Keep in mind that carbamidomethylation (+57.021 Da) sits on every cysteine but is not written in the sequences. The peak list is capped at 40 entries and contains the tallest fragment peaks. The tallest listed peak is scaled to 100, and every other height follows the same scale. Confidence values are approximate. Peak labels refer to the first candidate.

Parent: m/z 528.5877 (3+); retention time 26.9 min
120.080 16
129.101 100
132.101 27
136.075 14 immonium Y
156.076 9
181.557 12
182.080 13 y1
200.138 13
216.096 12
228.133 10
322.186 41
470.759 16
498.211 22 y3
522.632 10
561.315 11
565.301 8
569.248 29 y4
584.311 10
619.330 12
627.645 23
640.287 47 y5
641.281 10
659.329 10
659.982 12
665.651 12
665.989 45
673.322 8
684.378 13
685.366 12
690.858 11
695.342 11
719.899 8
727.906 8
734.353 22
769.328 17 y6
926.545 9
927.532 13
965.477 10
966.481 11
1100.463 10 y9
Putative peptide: NQLKETTEAACRY - fairly high
Mods: only the fixed ones
Calculated monoisotopic mass: 1582.7410 Da
Precursor error: +0.2 ppm
Intensity explained: 22%
From protein: Glutathione S-transferase kappa 1 (GSTK1, Q9Y2Q3)
Protein's organism: Homo sapiens
Termini: one end was not made by the enzyme
Order not fixed by the main ion series: N1-K4, E5-T7, C11-R12

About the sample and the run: Derived from Homo sapiens. Peptides were generated by digestion with chymotrypsin. The measurements used Orbitrap Eclipse as the mass spectrometer and HCD for fragmentation.